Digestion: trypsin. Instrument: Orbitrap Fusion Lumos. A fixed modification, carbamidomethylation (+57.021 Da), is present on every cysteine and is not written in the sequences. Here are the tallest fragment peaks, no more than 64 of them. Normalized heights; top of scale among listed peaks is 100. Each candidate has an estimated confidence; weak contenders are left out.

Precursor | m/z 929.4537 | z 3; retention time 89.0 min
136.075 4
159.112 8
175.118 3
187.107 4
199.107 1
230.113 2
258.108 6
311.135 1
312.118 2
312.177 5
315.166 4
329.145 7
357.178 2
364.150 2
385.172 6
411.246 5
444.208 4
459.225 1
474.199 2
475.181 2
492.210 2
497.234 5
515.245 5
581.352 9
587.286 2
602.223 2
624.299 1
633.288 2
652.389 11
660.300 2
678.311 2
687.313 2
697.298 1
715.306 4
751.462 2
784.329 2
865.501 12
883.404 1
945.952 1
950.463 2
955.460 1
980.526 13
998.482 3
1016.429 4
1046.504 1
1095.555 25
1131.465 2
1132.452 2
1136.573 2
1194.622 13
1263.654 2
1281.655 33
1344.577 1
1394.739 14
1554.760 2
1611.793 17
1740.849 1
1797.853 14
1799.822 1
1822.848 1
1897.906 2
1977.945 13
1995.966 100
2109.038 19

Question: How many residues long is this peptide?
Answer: The peptide is 26 residues long.

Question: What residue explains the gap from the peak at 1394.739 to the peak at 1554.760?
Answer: They sit 160.021 apart, and that matches cysteine (C) with carbamidomethylation (residue mass 160.031).

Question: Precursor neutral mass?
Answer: 2785.339 Da, which is the difference m/z − 1.00728 multiplied by 3.

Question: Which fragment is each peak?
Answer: y1 +R (175.12), y2 +H (312.18), y3 +V (411.25), y5 +GL (581.35), y6 +A (652.39), y7 +V (751.46), y8 +N (865.50), y9 +D (980.53), y10 +D (1095.56), y11 +V (1194.62), y12 +S (1281.66), y13 +L (1394.74), y14 +C (1554.76), y15 +G (1611.79), y17 +GE (1797.85), y19 +PT (1995.97), y19++ (998.48), y20 +L (2109.04), b2 +SV (187.11), b3 +Q (315.17), b4 +E (444.21), b5 +A (515.25), b6 +Y (678.31), y12-H2O (1263.65), y19-H2O (1977.95), b5-H2O (497.23), b6-H2O (660.30), a2 (159.11), int(PT) (199.11), int(QE-CO) (230.11), int(QE) (258.11), int(QEA-H2O) (311.14), int(QEA) (329.15), int(VQE) (357.18), int(EAY) (364.15), int(PTGE) (385.17), int(QEAY) (492.21), int(PTGEGC) (602.22), Imm-Y (136.08)

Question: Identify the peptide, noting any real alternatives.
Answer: SVQEAYLPTGEGCLSVDDNVAGLVHR, almost certain

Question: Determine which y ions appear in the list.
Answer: y1, y2, y3, y5, y6, y7, y8, y9, y10, y11, y12, y13, y14, y15, y17, y19 and y20.

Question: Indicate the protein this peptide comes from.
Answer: Peptide deformylase (def, P68826), residues 99 to 124; it is shared, with other genes numbering 3.

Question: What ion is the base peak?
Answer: The peak at m/z 1995.966 belongs to y19, i.e. the last 19 residues (PTGEGCLSVDDNVAGLVHR), charge 1+.